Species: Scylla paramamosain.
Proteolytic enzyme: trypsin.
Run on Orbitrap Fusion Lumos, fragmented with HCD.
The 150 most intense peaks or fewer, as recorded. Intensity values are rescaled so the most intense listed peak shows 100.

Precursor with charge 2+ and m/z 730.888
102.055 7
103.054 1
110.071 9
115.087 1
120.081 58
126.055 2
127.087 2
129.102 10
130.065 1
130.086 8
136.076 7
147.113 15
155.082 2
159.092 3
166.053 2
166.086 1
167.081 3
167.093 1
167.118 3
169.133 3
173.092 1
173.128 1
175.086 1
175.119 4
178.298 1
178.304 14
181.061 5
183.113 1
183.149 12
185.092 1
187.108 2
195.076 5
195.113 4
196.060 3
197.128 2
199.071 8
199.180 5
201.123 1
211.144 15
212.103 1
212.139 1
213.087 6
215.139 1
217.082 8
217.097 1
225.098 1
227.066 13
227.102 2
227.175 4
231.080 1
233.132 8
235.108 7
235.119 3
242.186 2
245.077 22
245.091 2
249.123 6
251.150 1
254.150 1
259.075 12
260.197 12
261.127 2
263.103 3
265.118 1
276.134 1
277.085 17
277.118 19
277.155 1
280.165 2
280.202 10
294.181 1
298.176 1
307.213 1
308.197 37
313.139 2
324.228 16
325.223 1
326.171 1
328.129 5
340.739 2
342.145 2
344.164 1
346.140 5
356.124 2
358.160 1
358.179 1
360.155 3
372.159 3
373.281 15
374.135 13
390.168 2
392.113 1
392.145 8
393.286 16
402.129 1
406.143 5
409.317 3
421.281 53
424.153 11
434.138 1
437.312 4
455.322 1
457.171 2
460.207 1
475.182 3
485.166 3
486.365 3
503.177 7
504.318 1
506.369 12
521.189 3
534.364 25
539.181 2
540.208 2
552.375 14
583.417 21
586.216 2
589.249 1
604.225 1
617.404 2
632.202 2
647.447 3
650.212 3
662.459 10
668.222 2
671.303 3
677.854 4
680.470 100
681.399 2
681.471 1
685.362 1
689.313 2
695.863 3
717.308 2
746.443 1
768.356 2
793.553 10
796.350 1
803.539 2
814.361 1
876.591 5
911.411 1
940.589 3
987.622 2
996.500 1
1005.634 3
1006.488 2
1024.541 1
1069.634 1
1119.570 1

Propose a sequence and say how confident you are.
EDFEM(+15.99)LPPILLK
Confidence: almost certain, 99%

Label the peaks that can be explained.
680.470 y6, 120.081 F immonium, 421.281 LPPI internal, 308.197 LPP internal, 534.364 PPILL internal, 245.077 b2, 583.417 y5, 324.228 PIL internal, 147.113 y1, 373.281 y3, 374.135 b3-H2O, 227.066 b2-H2O, 260.197 y2, 424.153 FEM(+15.99) internal, 129.102 y1-H2O, 793.553 y7, 392.145 b3, 130.086 y1-NH3, 217.082 a2, 503.177 b4-H2O, 102.055 a1, 406.143 FEM(+15.99)-H2O internal, 876.591 y8-CH4SO, 437.312 PILL internal, 940.589 y8, 521.189 b4, 650.212 b5-H2O, 1005.634 y9-CH4SO, 372.159 EM(+15.99)L-H2O internal, 486.365 y4, 539.181 DFEM(+15.99) internal, 717.308 b6-CH4SO, 340.739 y6^2+, 668.222 b5, 390.168 EM(+15.99)L internal, 242.186 y2-H2O, 814.361 b7-CH4SO, 681.471 y6 isotope, 604.225 b5-CH4SO, 358.179 M(+15.99)LP internal, 1069.634 y9, 911.411 b8-CH4SO

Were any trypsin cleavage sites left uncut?
Zero.

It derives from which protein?
Globin domain-containing protein (O3P69_006682, A0AAW0U537), residues 144 to 155.

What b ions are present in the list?
b2, b3, b4 and b5.